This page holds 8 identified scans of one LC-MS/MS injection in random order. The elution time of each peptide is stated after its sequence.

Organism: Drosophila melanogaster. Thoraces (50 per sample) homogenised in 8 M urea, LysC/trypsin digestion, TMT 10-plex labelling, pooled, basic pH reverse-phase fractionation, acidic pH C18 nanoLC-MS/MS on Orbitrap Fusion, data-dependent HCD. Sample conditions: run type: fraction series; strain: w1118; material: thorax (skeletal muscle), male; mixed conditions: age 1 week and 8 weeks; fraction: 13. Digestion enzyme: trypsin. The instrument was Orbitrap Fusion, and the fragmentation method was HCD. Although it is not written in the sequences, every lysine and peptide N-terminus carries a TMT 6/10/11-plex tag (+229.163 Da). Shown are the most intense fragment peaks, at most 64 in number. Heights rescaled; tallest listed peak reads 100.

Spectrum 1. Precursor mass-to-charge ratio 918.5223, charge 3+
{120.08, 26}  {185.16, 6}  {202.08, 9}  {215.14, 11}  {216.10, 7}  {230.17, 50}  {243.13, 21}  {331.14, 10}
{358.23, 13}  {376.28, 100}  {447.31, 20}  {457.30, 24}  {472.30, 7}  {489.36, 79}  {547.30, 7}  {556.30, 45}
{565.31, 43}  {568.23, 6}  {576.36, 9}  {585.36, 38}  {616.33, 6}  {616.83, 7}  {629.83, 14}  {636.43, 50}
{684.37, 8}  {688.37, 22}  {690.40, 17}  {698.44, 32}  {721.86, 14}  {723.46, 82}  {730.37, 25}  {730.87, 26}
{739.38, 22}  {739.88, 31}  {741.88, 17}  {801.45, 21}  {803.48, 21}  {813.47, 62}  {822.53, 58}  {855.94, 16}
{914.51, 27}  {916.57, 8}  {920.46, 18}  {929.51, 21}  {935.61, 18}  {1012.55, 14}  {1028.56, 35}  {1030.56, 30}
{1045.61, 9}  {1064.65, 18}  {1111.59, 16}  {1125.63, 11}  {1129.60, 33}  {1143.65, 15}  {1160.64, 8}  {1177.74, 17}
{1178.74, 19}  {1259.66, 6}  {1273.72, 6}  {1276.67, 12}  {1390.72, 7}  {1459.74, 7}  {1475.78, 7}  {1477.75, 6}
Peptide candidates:
- QVQLDTNTFNSVIEIVSFLK (99%)
Peak annotations: 120.08 (immonium F); 202.08 (int NS); 215.14 (int IE-28); 216.10 (int TN); 230.17 (intact tag); 243.13 (int IE); 358.23 (b(1)); 376.28 (y(1)); 457.30 (b(2)); 489.36 (y(2)); 585.36 (b(3)); 636.43 (y(3)); 698.44 (b(4)); 723.46 (y(4)); 813.47 (b(5)); 822.53 (y(5)); 914.51 (b(6)); 935.61 (y(6)); 1028.56 (b(7)); 1064.65 (y(7)); 1111.59 (b(8)-18); 1129.60 (b(8)); 1177.74 (y(8)); 1178.74 (y(8)+i); 1276.67 (b(9)); 1390.72 (b(10)); 1459.74 (b(11)-18); 1477.75 (b(11))
Probable second peptide in the scan: LESELQTLHSDLDELLNEAK (3+, m/z 919.16): 447.31 (y(2)); 472.30 (b(2)); 576.36 (y(3)); 688.37 (b(4)); 690.40 (y(4)); 801.45 (b(5)); 803.48 (y(5)); 916.57 (y(6)); 929.51 (b(6)); 1030.56 (b(7)); 1045.61 (y(7)); 1143.65 (b(8)); 1160.64 (y(8)); 1273.72 (y(9)); 1475.78 (y(11))
Elution time: 146.4 minutes

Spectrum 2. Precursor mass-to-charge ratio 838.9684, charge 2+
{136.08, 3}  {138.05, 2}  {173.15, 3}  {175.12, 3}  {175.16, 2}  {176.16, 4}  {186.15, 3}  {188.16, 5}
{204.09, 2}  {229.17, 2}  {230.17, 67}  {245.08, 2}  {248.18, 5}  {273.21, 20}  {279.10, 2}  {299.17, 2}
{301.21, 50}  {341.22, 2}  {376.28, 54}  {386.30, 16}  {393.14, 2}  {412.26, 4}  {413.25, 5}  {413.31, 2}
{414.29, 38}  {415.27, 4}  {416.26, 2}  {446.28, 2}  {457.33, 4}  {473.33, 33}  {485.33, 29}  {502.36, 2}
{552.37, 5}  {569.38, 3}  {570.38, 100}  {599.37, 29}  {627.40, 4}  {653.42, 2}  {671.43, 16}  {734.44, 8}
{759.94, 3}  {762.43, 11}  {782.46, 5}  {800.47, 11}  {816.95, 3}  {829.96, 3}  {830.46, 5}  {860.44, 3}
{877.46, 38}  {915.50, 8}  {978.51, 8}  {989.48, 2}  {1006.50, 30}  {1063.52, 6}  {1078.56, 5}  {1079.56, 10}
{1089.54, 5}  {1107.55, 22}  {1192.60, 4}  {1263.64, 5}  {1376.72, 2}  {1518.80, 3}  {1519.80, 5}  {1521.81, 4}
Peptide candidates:
- AIANYDETPPK (99%)
Peak annotations: 136.08 (immonium Y); 230.17 (intact tag); 245.08 (int DE); 273.21 (a(1)); 279.10 (int YD); 299.17 (int IAN); 301.21 (b(1)); 376.28 (y(1)); 386.30 (a(2)); 393.14 (int NYD); 414.29 (b(2)); 457.33 (a(3)); 473.33 (y(2)); 485.33 (b(3)); 552.37 (y(3)-18); 570.38 (y(3)); 599.37 (b(4)); 653.42 (y(4)-18); 671.43 (y(4)); 734.44 (a(5)); 762.43 (b(5)); 782.46 (y(5)-18); 800.47 (y(5)); 829.96 (precursor-18^2); 830.46 (precursor-17^2); 860.44 (b(6)-17); 877.46 (b(6)); 915.50 (y(6)); 978.51 (a(7)); 989.48 (b(7)-17); 1006.50 (b(7)); 1078.56 (y(7)); 1079.56 (a(8)); 1089.54 (b(8)-18); 1107.55 (b(8)); 1192.60 (y(8)); 1263.64 (y(9)); 1376.72 (y(10))
Elution time: 45.9 minutes

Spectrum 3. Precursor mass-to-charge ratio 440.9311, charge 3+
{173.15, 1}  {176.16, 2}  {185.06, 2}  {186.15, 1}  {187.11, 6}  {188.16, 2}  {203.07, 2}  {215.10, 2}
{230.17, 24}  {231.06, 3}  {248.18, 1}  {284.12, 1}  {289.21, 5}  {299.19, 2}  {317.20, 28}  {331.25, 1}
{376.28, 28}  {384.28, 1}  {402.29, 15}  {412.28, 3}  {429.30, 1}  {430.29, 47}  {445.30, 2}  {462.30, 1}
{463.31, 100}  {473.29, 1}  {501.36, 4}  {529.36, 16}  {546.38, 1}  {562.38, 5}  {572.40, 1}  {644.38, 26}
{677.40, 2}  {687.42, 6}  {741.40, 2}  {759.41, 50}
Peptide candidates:
- SIVDDVSK (99%)
Peak annotations: 187.11 (int VS); 203.07 (int DD-28); 215.10 (int VD); 230.17 (intact tag); 231.06 (int DD); 289.21 (a(1)); 317.20 (b(1)); 376.28 (y(1)); 402.29 (a(2)); 412.28 (b(2)-18); 430.29 (b(2)); 445.30 (y(2)-18); 463.31 (y(2)); 501.36 (a(3)); 529.36 (b(3)); 562.38 (y(3)); 644.38 (b(4)); 677.40 (y(4)); 741.40 (b(5)-18); 759.41 (b(5))
Elution time: 48.4 minutes

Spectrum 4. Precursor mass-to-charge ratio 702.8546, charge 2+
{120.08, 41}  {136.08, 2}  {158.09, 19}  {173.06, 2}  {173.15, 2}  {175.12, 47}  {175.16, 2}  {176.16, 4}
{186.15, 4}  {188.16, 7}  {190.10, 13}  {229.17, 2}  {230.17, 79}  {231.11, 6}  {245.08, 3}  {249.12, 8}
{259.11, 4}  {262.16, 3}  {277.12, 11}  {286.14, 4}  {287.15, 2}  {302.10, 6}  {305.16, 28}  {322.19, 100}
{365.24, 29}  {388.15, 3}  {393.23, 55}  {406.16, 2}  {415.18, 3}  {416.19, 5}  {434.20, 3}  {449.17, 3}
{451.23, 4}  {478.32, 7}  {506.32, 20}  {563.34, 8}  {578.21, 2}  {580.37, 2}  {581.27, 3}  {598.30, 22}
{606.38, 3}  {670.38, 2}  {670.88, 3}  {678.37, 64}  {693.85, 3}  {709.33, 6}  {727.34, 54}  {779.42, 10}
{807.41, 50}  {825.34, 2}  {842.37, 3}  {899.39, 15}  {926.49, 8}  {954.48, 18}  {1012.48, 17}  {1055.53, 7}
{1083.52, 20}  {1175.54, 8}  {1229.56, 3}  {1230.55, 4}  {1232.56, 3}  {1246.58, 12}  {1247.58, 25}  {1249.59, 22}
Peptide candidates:
- YIGDEFEFR (99%)
Peak annotations: 120.08 (immonium F); 136.08 (immonium Y); 158.09 (y(1)-17); 173.06 (int GD); 175.12 (y(1)); 230.17 (intact tag); 245.08 (int DE); 249.12 (int EF-28); 259.11 (int EF-18); 277.12 (int EF); 286.14 (int IGD); 302.10 (int GDE); 305.16 (y(2)-17); 322.19 (y(2)); 365.24 (a(1)); 388.15 (int EFE-18); 393.23 (b(1)); 406.16 (int EFE); 415.18 (int IGDE); 434.20 (y(3)-17); 449.17 (int GDEF); 451.23 (y(3)); 478.32 (a(2)); 506.32 (b(2)); 563.34 (b(3)); 581.27 (y(4)-17); 598.30 (y(4)); 678.37 (b(4)); 693.85 (precursor-18^2); 709.33 (y(5)-18); 727.34 (y(5)); 779.42 (a(5)); 807.41 (b(5)); 825.34 (y(6)-17); 842.37 (y(6)); 899.39 (y(7)); 926.49 (a(6)); 954.48 (b(6)); 1012.48 (y(8)); 1055.53 (a(7)); 1083.52 (b(7))
Elution time: 75.0 minutes

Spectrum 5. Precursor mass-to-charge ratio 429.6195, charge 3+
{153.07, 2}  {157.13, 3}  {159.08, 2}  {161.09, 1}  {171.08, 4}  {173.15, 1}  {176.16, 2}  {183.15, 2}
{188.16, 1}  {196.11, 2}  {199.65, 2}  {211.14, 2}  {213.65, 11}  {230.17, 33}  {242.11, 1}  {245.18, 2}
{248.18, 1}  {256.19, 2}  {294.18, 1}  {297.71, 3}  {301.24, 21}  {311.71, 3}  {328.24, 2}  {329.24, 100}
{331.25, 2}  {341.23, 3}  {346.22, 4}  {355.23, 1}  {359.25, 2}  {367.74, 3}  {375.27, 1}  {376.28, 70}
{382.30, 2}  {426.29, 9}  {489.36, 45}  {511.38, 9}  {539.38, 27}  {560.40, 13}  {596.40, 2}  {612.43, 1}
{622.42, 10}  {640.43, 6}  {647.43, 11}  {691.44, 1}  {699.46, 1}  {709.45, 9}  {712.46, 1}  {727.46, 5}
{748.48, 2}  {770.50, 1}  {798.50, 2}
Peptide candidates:
- VPLTSALK (99%)
Peak annotations: 159.08 (int SA); 183.15 (int PL-28); 211.14 (int PL); 230.17 (intact tag); 245.18 (y(2)^2); 301.24 (a(1)); 329.24 (b(1)); 359.25 (y(1)-17); 376.28 (y(1)); 426.29 (b(2)); 489.36 (y(2)); 511.38 (a(3)); 539.38 (b(3)); 560.40 (y(3)); 612.43 (a(4)); 622.42 (b(4)-18); 640.43 (b(4)); 647.43 (y(4)); 699.46 (a(5)); 709.45 (b(5)-18); 727.46 (b(5)); 748.48 (y(5)); 770.50 (a(6)); 798.50 (b(6))
Elution time: 73.7 minutes

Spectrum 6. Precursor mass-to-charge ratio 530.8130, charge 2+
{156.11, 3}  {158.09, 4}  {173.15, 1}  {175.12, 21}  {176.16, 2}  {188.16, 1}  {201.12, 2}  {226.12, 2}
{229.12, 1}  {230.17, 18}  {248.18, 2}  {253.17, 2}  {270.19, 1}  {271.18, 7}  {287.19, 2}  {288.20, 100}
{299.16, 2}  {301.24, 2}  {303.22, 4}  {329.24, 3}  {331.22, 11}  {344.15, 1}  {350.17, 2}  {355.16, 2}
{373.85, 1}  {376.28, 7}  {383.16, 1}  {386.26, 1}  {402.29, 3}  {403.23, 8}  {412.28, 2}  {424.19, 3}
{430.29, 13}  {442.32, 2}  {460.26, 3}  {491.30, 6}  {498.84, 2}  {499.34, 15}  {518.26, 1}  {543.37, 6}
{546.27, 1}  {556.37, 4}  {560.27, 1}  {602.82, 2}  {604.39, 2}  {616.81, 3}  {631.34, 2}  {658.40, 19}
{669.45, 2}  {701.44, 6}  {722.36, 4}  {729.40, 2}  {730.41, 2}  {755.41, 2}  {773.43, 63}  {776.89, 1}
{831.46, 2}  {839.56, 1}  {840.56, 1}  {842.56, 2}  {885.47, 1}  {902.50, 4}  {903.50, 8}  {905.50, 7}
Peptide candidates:
- TVLDDIR (99%)
Peak annotations: 158.09 (y(1)-17); 175.12 (y(1)); 201.12 (int LD-28); 229.12 (int LD); 230.17 (intact tag); 270.19 (y(2)-18); 271.18 (y(2)-17); 288.20 (y(2)); 303.22 (a(1)); 331.22 (b(1)); 344.15 (int LDD); 402.29 (a(2)); 403.23 (y(3)); 412.28 (b(2)-18); 430.29 (b(2)); 518.26 (y(4)); 543.37 (b(3)); 631.34 (y(5)); 658.40 (b(4)); 730.41 (y(6)); 755.41 (b(5)-18); 773.43 (b(5))
Elution time: 50.8 minutes

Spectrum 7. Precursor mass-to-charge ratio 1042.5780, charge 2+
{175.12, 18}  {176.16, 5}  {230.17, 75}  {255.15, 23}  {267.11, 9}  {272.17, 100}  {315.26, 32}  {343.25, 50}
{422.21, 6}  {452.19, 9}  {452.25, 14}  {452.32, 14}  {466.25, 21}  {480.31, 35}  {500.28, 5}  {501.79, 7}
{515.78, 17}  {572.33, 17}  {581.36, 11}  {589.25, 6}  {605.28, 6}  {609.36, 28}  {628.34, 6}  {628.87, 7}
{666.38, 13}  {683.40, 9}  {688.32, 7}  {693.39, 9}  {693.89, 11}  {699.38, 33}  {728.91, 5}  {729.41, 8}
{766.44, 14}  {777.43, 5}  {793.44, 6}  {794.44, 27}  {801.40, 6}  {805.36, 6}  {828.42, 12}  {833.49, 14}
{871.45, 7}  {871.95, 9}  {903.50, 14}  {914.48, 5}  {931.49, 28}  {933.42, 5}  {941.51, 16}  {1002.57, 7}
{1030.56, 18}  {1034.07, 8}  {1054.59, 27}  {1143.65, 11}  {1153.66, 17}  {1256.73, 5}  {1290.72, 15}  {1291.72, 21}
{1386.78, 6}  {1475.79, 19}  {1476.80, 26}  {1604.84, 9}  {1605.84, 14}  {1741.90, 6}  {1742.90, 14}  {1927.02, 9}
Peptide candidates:
- LHEGQHVLLEAQVEPR (99%)
Peak annotations: 175.12 (y(1)); 230.17 (intact tag); 255.15 (y(2)-17); 267.11 (int HE); 272.17 (y(2)); 315.26 (a(1)); 343.25 (b(1)); 422.21 (int GQHV); 452.19 (int HEGQ); 452.32 (a(2)); 480.31 (b(2)); 500.28 (y(4)); 572.33 (b(8)^2); 581.36 (a(3)); 609.36 (b(3)); 628.34 (y(5)); 628.87 (b(9)^2); 666.38 (b(4)); 693.39 (b(10)^2); 693.89 (b(10)^2+i); 699.38 (y(6)); 728.91 (b(11)^2); 729.41 (b(11)^2+i); 766.44 (a(5)); 794.44 (b(5)); 828.42 (y(7)); 871.45 (y(15)^2); 871.95 (y(15)^2+i); 903.50 (a(6)); 931.49 (b(6)); 941.51 (y(8)); 1002.57 (a(7)); 1030.56 (b(7)); 1034.07 (precursor-17^2); 1054.59 (y(9)); 1143.65 (b(8)); 1153.66 (y(10)); 1256.73 (b(9)); 1290.72 (y(11)); 1291.72 (y(11)+i); 1475.79 (y(13)); 1476.80 (y(13)+i); 1604.84 (y(14)); 1605.84 (y(14)+i); 1741.90 (y(15))
Elution time: 42.9 minutes

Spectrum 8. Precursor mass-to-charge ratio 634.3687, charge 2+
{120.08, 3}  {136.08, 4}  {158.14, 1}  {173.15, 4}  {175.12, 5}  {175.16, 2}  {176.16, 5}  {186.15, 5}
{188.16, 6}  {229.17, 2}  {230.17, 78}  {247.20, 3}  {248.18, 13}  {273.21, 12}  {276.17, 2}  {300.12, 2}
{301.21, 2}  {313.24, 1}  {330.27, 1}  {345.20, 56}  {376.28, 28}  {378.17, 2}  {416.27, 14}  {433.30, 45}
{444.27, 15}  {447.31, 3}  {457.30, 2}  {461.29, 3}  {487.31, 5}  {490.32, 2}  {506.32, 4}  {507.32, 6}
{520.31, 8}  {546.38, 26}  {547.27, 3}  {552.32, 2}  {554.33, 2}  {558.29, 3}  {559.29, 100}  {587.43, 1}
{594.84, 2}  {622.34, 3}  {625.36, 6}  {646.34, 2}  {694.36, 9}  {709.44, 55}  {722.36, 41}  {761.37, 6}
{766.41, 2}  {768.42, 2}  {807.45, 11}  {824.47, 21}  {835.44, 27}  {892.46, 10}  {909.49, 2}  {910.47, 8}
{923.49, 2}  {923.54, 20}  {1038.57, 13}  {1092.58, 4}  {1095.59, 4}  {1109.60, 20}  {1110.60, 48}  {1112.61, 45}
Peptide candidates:
- DVDYLGK (99%)
Peak annotations: 136.08 (immonium Y); 230.17 (intact tag); 345.20 (b(1)); 376.28 (y(1)); 378.17 (int VDY); 416.27 (a(2)); 433.30 (y(2)); 444.27 (b(2)); 546.38 (y(3)); 559.29 (b(3)); 625.36 (precursor-18^2); 694.36 (a(4)); 709.44 (y(4)); 722.36 (b(4)); 807.45 (y(5)-17); 824.47 (y(5)); 835.44 (b(5)); 892.46 (b(6)); 923.54 (y(6))
Elution time: 52.0 minutes